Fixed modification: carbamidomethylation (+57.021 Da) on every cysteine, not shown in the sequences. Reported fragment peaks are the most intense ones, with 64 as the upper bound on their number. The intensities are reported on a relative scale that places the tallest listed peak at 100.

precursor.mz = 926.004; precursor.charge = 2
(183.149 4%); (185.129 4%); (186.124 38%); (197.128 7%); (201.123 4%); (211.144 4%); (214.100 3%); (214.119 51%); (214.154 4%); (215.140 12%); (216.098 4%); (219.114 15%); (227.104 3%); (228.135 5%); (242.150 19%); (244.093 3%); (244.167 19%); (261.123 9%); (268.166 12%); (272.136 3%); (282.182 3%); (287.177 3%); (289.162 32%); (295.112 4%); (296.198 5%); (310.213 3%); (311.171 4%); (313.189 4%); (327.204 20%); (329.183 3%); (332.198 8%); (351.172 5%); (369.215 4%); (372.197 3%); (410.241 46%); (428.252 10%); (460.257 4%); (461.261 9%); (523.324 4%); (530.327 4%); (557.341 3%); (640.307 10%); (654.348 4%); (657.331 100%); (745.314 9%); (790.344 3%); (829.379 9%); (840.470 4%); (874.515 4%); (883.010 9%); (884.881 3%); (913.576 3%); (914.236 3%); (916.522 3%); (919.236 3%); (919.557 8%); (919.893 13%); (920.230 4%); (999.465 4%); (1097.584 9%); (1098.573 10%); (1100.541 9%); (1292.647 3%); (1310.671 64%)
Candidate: NVLTIPLSALGDPVGDNR, 90%
Modified residues: none | Formula: C80H135N23O27 | Share of listed intensity explained: 66% | Backbone bonds with an ion: 8 of 17 | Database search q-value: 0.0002 | Precursor neutral mass: 1849.993 Da | Order not fixed by the main ion series: N1-V2, P6-L7, S8-L10, G11-D12, P13-D16, N17-R18
Assignments: 657.33 is y6+ | 1310.67 is y13+ | 214.12 is b2+ | 410.24 is b4-H2O+ | 186.12 is a2+ | 289.16 is y2+ | 327.20 is b3+ | 242.15 is internal ALG | 215.14 is internal LT | 428.25 is b4+ | 640.31 is y6-NH3+ | 1100.54 is y11+ | 829.38 is y8+ | 197.13 is internal PV | 185.13 is internal AL | 183.15 is internal IP-CO | 369.22 is internal PLSA | 201.12 is internal LS | 211.14 is internal IP | 523.32 is b5-H2O+ | 329.18 is internal SALG | 272.14 is y2-NH3+ | 1292.65 is y13-H2O+

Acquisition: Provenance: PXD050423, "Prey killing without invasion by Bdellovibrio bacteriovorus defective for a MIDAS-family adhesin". The sample: organism: Escherichia coli prey with Bdellovibrio bacteriovorus predator; strain: B. bacteriovorus HD100 Δbd0875 on E. coli S17-1; material: empty bdelloplasts enriched by Percoll gradient; genotype: predator deletion of bd0875 (MIDAS adhesin). Proteins were cut into peptides with trypsin. The spectra come from Q Exactive, and fragmentation was by HCD.